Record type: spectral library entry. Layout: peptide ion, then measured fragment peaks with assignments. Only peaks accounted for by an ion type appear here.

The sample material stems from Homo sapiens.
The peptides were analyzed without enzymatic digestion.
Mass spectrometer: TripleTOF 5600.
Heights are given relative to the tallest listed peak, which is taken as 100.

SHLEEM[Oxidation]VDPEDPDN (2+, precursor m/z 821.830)
225.1000 28 b2
248.0870 17 y2
328.1180 16 y3-NH3
338.1820 14 b3
342.1280 11 int(DPE)
345.1400 100 y3
460.1610 12 y4
467.2210 16 b4
596.2710 16 b5
686.2590 23 y6
743.3050 14 b6
842.3760 22 b7
893.3950 17 b8-CH4SO
957.4040 20 b8
1183.4740 13 b10
1298.5210 12 b11
Chance of being right: 99%

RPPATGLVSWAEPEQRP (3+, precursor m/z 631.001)
159.0890 21 Imm-W
274.1210 10 int(SW)
313.6680 9 y5 2+
400.2290 20 y3
440.2620 7 b9 2+
529.2760 14 y4
568.8140 14 b11 2+
580.3250 12 b6
626.3260 100 y5
633.3420 8 b12 2+
665.4120 13 a7
693.4060 33 b7
755.3750 36 y6
764.4770 12 a8
792.4750 35 b8
826.3980 27 y7
851.5110 9 a9
861.4970 32 b9-H2O
879.5040 48 b9
1012.4870 14 y8
1037.5970 7 a10
1065.5930 10 b10
1099.5160 18 y9
1136.6240 8 b11
1265.6750 22 b12
Chance of being right: 99%

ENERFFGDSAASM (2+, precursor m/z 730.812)
150.0580 30 y1
237.0880 100 y2
658.2920 19 b5-H2O
676.3100 20 b5
805.3570 33 b6-H2O
823.3800 19 b6
995.4180 41 b8
1064.4490 26 b9-H2O
1082.4570 30 b9
1125.4990 21 a10
1153.4880 42 b10
1196.5350 43 a11
1224.5350 97 b11
1311.5760 17 b12
Chance of being right: 99%

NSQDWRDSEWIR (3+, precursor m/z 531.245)
202.0860 24 b2
474.2880 28 y3
574.2880 90 y8 2+
631.8060 50 y9 2+
690.3470 24 y5
695.8300 100 y10 2+
739.3400 51 y11 2+
805.3930 25 y6
Chance of being right: 99%